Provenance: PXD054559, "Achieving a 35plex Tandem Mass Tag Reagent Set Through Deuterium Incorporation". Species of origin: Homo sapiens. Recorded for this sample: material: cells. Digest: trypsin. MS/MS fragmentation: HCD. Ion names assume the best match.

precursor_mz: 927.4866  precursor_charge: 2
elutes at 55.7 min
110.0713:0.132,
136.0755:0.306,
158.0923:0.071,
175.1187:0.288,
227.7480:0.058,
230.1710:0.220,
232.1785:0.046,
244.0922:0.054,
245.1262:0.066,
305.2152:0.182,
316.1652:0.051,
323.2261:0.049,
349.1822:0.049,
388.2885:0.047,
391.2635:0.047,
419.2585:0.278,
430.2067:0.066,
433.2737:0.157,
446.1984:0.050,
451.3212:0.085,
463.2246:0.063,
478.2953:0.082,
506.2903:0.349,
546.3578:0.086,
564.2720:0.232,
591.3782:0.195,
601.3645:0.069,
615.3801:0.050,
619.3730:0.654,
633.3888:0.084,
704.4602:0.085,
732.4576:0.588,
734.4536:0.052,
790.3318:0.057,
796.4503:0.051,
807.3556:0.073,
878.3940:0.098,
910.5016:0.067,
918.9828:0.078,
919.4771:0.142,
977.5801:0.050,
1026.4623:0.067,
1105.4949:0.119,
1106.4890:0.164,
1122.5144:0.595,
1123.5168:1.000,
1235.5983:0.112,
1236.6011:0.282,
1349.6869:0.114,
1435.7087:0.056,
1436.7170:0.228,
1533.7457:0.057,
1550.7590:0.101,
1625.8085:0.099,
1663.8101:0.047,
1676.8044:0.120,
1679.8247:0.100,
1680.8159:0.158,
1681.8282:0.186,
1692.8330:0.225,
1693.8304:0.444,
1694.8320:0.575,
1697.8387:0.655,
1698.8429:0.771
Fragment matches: 175.1187 = y1 | 349.1822 = y3 | 463.2246 = y4 | 564.2720 = y5 | 807.3556 = y7 | 878.3940 = y8 | 1122.5144 = y10 | 1235.5983 = y11 | 1435.7087 = y13 | 419.2585 = b1 | 506.2903 = b2 | 619.3730 = b3 | 732.4576 = b4 | 158.0923 = y1-NH3 | 245.1262 = y2-NH3 | 446.1984 = y4-NH3 | 790.3318 = y7-NH3 | 1105.4949 = y10-NH3 | 601.3645 = b3-H2O | 391.2635 = a1 | 478.2953 = a2 | 591.3782 = a3 | 704.4602 = a4 | 316.1652 = int. PFA | 430.2067 = int. PFAN | 305.2152 = intact tag | 1106.4890 = y10-NH3 isotope
Possible identities:
1. (tmtpro)-NSLLPFANETNSSR: 0.99
Modified residues: a TMTpro tag on the N-terminus | Theoretical neutral mass: 1852.9604 Da | Precursor error: -0.9 ppm | Share of listed intensity explained: 40% | Bonds covered: 10 of 13 | Species: Homo sapiens | Order not shown by the fragments: P5-F6, N8-E9